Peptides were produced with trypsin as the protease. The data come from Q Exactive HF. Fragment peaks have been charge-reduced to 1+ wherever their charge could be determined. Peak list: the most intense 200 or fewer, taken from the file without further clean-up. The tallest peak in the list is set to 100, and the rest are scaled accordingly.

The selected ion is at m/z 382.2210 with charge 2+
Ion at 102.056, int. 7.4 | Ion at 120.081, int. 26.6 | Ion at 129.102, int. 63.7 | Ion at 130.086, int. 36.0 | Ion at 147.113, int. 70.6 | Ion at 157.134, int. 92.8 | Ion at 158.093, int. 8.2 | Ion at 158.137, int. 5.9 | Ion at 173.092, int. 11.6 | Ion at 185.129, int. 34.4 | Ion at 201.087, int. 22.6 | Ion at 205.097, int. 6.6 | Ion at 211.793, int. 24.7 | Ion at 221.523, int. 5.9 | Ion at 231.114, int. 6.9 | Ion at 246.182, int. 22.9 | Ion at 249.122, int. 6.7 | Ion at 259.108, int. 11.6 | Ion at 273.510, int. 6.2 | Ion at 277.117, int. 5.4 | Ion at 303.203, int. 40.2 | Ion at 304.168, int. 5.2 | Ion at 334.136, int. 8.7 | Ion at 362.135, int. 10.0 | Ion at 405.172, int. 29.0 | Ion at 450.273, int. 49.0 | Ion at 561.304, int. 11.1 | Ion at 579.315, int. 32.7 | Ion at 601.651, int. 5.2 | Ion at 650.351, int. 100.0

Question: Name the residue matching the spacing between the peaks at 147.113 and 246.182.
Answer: Delta = 99.069; match: valine (V) (residue mass 99.068).

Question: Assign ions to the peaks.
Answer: 147.113 y1; 246.182 y2; 303.203 y3; 450.273 y4; 579.315 y5; 650.351 y6; 185.129 b2; 129.102 y1-H2O; 130.086 y1-NH3; 561.304 y5-H2O; 157.134 a2; 173.092 AE-CO internal; 201.087 AE internal; 205.097 FG internal; 249.122 EF-CO internal; 259.108 EF-H2O internal; 277.117 EF internal; 304.168 FGV internal; 102.056 imm E; 120.081 imm F; 158.137 a2 isotope

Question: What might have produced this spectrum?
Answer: IAEFGVK, probability 0.99